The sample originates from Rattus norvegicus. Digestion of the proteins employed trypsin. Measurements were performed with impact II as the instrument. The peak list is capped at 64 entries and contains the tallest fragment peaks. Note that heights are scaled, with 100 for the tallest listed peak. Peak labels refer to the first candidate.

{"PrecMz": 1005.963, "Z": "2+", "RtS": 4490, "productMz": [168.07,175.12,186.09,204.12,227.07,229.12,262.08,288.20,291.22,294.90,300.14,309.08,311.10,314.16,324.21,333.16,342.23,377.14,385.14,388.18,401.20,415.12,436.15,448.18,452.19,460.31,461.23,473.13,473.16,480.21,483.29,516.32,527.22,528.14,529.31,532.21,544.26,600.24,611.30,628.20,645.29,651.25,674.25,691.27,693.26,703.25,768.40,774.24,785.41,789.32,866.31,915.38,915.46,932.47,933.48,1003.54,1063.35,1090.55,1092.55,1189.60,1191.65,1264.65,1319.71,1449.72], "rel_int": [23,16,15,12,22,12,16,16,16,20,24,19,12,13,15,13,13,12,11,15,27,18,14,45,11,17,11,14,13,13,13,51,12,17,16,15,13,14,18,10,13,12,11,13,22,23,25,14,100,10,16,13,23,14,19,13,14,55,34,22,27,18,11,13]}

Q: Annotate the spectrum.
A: 175.12 y1 | 288.20 y2 | 333.16 b3 | 448.18 b4 | 516.32 y4 | 611.30 internal PGDVEI | 693.26 b6 | 768.40 y7-NH3 | 785.41 y7 | 915.46 y8-NH3 | 932.47 y8 | 1003.54 y9 | 1090.55 y10 | 1449.72 y13

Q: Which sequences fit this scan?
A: FNADNMEVSAFPGDVEIR (confidence 0.99)

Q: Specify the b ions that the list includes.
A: b3, b4 and b6.

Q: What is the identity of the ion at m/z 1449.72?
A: m/z 1449.72 is due to y13, that is, the last 13 residues (MEVSAFPGDVEIR), charge 1+.

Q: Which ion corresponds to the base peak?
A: The identity of the m/z 785.41 peak is y7: the last 7 residues (PGDVEIR), charge 1+.